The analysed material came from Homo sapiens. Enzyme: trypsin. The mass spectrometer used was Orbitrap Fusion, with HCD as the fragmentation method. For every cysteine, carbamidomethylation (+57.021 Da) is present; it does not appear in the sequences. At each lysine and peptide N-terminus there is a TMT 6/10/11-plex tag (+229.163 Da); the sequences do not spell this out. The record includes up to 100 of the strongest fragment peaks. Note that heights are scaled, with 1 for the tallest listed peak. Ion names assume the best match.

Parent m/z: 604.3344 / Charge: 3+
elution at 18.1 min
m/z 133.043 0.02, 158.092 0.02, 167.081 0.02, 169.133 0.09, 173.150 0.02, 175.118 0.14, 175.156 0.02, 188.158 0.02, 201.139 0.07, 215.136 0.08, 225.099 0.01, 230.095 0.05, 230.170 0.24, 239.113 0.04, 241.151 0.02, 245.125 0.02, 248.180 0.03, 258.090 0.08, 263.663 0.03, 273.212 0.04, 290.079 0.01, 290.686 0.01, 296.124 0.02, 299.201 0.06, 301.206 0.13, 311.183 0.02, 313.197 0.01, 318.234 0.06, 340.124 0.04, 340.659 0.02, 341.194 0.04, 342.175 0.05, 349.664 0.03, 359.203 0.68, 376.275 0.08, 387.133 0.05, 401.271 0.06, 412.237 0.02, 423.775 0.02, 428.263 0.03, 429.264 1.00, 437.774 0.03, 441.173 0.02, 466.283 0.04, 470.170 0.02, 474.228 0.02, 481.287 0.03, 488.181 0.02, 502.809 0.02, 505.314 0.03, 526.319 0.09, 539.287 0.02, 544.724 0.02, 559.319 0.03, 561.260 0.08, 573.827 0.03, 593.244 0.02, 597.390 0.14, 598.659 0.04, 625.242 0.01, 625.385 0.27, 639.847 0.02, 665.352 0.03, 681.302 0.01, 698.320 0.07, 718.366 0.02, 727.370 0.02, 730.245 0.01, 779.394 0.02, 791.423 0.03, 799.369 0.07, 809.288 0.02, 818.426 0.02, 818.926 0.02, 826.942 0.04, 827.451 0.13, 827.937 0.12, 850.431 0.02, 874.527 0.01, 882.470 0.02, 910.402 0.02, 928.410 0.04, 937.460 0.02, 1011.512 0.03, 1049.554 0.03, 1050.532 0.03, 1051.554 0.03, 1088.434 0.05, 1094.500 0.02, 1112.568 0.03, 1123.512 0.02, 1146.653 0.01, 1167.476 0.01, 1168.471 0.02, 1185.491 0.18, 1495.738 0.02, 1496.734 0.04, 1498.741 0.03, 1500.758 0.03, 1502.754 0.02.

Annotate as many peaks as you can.
133.04: immonium C(cam), 230.17: intact tag, 376.28: y1, 429.26: b4-NH3^2, 437.77: b4^2, 481.29: b5^2, 505.31: y2, 573.83: b7^2, 598.66: precursor-NH3^3, 665.35: y3, 718.37: b9^2, 779.39: y4, 850.43: y5, 874.53: b4, 937.46: y6, 1123.51: y8, 1146.65: b7

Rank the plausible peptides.
TKGESANCEK
How sure: very high, 99%

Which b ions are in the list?
b4, b5, b7 and b9.

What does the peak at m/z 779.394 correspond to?
m/z: 779.394 | Ion: y4 | Description: the last 4 residues (NCEK), charge 1+

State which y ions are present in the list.
y1, y2, y3, y4, y5, y6 and y8.